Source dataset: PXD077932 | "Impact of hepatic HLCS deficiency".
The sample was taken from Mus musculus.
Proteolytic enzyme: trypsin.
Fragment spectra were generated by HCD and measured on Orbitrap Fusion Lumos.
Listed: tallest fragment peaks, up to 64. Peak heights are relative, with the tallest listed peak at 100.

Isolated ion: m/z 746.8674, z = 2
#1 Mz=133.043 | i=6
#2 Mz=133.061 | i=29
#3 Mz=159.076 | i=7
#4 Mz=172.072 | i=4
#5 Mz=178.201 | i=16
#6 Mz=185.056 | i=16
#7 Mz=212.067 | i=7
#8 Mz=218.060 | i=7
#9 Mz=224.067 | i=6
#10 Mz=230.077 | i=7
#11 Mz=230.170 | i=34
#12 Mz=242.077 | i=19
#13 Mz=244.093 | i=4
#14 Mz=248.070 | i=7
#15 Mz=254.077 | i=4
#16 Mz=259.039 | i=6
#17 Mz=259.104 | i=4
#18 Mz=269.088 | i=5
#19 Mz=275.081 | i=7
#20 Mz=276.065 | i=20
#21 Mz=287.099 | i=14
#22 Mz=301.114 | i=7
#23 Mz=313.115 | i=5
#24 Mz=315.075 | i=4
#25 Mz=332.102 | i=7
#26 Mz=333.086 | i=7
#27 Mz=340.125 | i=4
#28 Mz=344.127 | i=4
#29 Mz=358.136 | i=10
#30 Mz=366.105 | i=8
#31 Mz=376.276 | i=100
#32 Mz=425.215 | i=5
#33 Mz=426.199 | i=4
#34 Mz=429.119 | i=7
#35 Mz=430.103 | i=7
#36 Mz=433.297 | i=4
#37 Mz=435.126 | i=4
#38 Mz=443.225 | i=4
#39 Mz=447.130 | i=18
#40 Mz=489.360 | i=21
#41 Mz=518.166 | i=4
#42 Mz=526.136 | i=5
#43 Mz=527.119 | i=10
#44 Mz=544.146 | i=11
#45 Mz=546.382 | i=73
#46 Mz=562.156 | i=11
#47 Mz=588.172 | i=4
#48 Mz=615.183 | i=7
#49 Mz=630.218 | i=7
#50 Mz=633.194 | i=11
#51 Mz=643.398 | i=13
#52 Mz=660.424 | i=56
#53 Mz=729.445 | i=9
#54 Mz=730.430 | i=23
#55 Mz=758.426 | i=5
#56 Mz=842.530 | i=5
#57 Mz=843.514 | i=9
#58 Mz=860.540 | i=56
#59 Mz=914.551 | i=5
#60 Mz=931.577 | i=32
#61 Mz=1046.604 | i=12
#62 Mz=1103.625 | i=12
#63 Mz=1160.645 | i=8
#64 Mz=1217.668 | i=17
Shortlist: {"DC(cam)GGGDALSNGIK(tmt)": 0.99}
Mods: carbamidomethylation on C2 and a TMT 6/10/11-plex tag on K13
Molecular formula: C57[13C]4H102N17[15N]O23S
Calculated mass: 1491.7190 Da
Intensity explained: 76%
Cleavages seen: 10 of 12
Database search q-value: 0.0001
Taxon: Mus musculus
Precursor neutral mass: 1491.720 Da
Assigned peaks:
133.043  imm. C(cam)
172.072  NG internal
218.060  C(cam)G internal
230.077  GGD internal
230.170  intact tag
244.093  GDA internal
248.070  a2
259.104  SNG internal
275.081  C(cam)GG internal
276.065  b2
287.099  GGGD internal
301.114  GGDA internal
315.075  b3-H2O
332.102  C(cam)GGG internal
333.086  b3
376.276  y1
429.119  b5-H2O
447.130  b5
489.360  y2
544.146  b6-H2O
546.382  y3
562.156  b6
615.183  b7-H2O
633.194  b7
643.398  y4-NH3
660.424  y4
729.445  y5-H2O
730.430  y5-NH3
842.530  y6-H2O
843.514  y6-NH3
860.540  y6
914.551  y7-NH3
931.577  y7
1046.604  y8
1103.625  y9
1160.645  y10
1217.668  y11